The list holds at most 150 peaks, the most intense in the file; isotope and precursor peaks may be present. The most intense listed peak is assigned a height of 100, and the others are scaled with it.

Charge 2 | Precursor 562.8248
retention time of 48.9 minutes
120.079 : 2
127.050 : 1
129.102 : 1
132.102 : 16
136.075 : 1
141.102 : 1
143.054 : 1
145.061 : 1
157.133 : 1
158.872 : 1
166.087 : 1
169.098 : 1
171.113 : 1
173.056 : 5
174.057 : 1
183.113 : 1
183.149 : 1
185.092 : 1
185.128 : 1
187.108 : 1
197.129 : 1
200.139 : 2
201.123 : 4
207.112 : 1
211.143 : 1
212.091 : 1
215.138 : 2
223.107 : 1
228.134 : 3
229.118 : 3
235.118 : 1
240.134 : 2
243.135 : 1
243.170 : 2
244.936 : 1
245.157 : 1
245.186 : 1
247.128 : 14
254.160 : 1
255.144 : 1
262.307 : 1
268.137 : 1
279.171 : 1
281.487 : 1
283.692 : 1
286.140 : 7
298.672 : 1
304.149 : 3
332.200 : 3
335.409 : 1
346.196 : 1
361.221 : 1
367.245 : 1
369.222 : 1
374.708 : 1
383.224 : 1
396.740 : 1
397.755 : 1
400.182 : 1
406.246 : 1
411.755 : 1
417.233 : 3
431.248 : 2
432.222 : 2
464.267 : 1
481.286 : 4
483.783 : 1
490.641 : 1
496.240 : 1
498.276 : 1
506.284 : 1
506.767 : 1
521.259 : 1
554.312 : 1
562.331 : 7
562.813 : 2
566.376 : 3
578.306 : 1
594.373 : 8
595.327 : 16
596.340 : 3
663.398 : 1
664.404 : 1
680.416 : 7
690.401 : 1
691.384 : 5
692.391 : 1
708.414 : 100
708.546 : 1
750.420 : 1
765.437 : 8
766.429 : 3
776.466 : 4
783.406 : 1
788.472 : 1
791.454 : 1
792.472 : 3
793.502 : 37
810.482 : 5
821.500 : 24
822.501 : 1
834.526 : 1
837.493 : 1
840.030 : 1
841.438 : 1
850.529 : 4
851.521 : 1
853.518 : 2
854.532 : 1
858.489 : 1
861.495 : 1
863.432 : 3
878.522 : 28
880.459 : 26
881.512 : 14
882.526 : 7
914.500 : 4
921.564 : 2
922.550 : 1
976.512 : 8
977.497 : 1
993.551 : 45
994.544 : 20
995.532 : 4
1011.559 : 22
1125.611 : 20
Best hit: IPRNINIGDI 50%; else IPRNINIGDL 50%
I/L variants: identical fragment masses.
Neutral mass: 1123.635 Da
Assigned peaks under the best match: 708.414 [b(6)], 993.551 [b(9)], 793.502 [a(7)], 878.522 [b(8)], 821.500 [b(7)], 1011.559 [y(9)], 595.327 [int. PRNIN], 132.102 [y(1)], 247.128 [y(2)], 976.512 [b(9)-NH3], 594.373 [b(5)], 286.140 [y(3)-H2O], 680.416 [a(6)], 173.056 [int. GD], 691.384 [b(6)-NH3], 850.529 [a(8)], 481.286 [b(4)], 914.500 [y(8)], 304.149 [y(3)], 566.376 [a(5)], 417.233 [y(4)], 229.118 [y(2)-H2O], 228.134 [int. NI], 200.139 [int. NI-CO], 431.248 [b(8)-NH3++], 346.196 [b(6)-NH3++], 861.495 [b(8)-NH3], 145.061 [int. GD-CO], 400.182 [int. NIGD], 506.284 [y(9)++], 367.245 [b(3)], 554.312 [parent-NH3++], 211.143 [b(2)], 171.113 [int. IG], 690.401 [b(6)-H2O], 183.149 [a(2)], 254.160 [int. PR], 464.267 [b(4)-NH3], 822.501 [b(7) isotope], 174.057 [int. GD isotope], 692.391 [b(6)-NH3 isotope], 498.276 [int. RNIN]

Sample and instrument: Sample source (organism): Homo sapiens. Recorded for this sample: strain: C1R.B*07:02; material: B-lymphoblastoid cells; genotype: transfected with HLA-B*07:02; treatment: uninfected; extract: HLA class I peptides immunopurified with W6/32 antibody; fraction: pool 2. No protease digestion was performed before the peptides were measured. Spectra from Q Exactive.